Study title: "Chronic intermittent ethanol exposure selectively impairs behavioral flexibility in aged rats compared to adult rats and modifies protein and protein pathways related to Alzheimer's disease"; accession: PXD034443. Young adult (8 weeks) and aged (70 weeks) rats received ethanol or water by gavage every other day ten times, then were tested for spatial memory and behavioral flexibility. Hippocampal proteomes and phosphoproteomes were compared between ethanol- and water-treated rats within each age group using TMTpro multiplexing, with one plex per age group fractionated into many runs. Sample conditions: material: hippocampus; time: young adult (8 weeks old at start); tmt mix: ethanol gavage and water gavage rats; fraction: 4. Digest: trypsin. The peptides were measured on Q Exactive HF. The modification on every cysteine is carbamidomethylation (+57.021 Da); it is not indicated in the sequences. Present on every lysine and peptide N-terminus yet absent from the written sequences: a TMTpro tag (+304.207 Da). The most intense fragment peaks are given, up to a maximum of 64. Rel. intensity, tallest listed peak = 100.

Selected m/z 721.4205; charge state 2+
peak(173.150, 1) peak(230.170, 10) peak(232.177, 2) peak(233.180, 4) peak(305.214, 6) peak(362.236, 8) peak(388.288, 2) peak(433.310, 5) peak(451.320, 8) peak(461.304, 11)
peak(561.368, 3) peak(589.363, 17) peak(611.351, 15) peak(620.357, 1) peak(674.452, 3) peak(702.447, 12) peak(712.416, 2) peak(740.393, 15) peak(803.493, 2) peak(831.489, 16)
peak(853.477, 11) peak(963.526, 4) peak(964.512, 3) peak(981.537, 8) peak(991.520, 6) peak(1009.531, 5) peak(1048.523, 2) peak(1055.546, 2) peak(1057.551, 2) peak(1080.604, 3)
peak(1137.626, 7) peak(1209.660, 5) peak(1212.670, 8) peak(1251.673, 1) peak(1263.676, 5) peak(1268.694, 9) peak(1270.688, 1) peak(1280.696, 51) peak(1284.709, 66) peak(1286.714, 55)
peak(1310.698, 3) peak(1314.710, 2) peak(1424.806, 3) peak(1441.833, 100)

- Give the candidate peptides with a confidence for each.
  1) GVQLECK	0.99

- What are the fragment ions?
  305.214: intact tag, 362.236: b1, 433.310: a2, 451.320: y1, 461.304: b2, 561.368: a3, 589.363: b3, 611.351: y2, 674.452: a4, 702.447: b4, 712.416: precursor-H2O^2, 740.393: y3, 803.493: a5, 831.489: b5, 853.477: y4, 963.526: y5-H2O, 964.512: y5-NH3, 981.537: y5, 991.520: b6, 1080.604: y6, 1441.833: precursor

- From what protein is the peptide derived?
  Mothers against decapentaplegic homolog 4 (Smad4, O70437), residues 386 to 392.

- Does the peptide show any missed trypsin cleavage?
  Missed cleavages: none.

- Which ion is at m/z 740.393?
  m/z 740.393 is identified as y3, representing the last 3 residues (ECK), charge 1+.